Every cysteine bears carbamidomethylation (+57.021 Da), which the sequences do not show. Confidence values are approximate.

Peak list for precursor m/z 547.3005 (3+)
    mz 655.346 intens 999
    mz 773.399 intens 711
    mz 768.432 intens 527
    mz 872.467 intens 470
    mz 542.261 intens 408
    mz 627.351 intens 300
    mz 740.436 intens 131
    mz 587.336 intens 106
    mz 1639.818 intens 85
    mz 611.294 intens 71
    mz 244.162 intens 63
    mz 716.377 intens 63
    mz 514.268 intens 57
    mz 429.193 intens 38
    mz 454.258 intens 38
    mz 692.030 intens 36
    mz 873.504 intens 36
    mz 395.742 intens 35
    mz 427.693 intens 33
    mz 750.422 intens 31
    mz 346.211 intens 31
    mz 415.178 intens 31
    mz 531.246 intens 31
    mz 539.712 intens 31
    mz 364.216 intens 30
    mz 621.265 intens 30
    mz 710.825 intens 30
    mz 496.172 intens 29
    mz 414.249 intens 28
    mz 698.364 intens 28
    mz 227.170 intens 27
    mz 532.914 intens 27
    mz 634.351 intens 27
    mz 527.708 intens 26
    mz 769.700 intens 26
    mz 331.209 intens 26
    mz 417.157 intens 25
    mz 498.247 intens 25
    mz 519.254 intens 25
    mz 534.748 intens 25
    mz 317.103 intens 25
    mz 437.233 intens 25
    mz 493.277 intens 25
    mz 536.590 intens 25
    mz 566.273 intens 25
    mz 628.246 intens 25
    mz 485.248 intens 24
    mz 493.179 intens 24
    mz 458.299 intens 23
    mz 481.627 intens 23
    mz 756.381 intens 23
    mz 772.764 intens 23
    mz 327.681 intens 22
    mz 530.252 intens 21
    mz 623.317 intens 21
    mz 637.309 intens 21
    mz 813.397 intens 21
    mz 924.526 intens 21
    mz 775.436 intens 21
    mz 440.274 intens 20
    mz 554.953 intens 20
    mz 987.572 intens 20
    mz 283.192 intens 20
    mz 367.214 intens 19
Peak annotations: 244.16 [y2], 415.18 [int. VGEE], 429.19 [int. GEEL], 458.30 [y4], 493.28 [y9(2+)], 514.27 [a6], 542.26 [b6], 587.34 [y5], 627.35 [a7], 655.35 [b7], 698.36 [y6-H2O], 716.38 [y6], 740.44 [a8], 750.42 [b8-H2O], 756.38 [y7-NH3], 768.43 [b8], 773.40 [y7], 872.47 [y8], 924.53 [b10]
Top candidate: GGRPSSIIVGEELTPK
Confidence: 0.99
Modifications: none
Backbone bonds with an ion: 8 of 15
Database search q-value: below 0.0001
Observed mass: 1638.880 Da

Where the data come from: Proteolysis: trypsin.